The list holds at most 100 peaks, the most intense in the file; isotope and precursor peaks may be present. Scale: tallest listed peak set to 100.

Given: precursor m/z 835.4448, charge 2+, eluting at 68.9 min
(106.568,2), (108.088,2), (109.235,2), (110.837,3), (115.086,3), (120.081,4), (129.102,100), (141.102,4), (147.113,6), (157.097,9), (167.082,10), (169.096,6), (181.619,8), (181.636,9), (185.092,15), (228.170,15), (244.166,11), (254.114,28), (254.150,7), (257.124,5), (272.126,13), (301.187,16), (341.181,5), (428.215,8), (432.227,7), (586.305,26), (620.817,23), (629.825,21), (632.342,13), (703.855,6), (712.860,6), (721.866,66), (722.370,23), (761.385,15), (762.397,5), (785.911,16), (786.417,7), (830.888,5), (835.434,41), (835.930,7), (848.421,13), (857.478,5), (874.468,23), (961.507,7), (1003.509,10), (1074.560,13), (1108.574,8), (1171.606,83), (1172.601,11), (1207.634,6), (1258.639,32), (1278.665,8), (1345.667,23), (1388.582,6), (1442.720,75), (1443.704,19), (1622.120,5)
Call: unassigned
Precursor neutral mass: 1668.875 Da

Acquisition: Sample source (organism): Arabidopsis thaliana. Sample details: genotype: DCS3 overexpression (HA tag); treatment: immunoprecipitation bait DCS3 (HA tag). Protease for the digest: trypsin. Instrument: Orbitrap Fusion (fragmentation by HCD).